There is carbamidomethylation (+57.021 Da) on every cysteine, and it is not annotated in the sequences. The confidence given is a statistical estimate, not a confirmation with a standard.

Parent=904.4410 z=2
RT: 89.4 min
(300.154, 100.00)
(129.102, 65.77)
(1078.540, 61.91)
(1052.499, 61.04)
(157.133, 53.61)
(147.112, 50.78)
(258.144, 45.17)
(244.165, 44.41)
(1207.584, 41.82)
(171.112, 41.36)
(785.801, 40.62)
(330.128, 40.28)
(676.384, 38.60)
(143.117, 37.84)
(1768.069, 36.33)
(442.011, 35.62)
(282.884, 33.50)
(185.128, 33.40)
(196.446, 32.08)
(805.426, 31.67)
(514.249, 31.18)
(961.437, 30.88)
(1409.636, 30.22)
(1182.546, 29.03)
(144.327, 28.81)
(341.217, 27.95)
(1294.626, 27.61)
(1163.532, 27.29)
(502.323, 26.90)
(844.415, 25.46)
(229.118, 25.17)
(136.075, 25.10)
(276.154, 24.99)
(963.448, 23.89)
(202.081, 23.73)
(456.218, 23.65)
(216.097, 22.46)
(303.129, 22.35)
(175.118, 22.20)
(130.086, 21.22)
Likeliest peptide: AIDVDIEGPDVDIDGHK (very likely, 90%)
PTMs: none; Formula: C77H122N20O30; Matched intensity: 39%; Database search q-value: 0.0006; Protein: AHNAK nucleoprotein (AHNAK, A0A671VWS5); Location: 1960-1976; Observed mass: 1806.867 Da; Residues whose order the peaks leave open: A1-I2, I6-E7, G8-I13, D14-H16
Identified fragments:
129.102	y_1-H2O
130.086	y_1-NH3
147.112	y_1
157.133	a_2
185.128	b_2
300.154	b_3
330.128	internal DVD
456.218	y_4
514.249	b_5
1052.499	y_10
1163.532	y_11-H2O
1294.626	y_12
1409.636	y_13
Probable second peptide in the scan: GLSNTQECLESSLIEK, 2+, precursor 904.44. Ions: b_2 171.112, b_3 258.144, y_2 276.154, y_4 502.323, y_6 676.384, y_7 805.426, y_9 1078.540, y_10 1207.584

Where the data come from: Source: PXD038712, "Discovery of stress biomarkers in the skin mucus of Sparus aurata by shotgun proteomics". Species sampled: Sparus aurata. Sample conditions: material: skin mucus; treatment: hypoxia. Digestion: trypsin. The spectra were recorded on Q Exactive.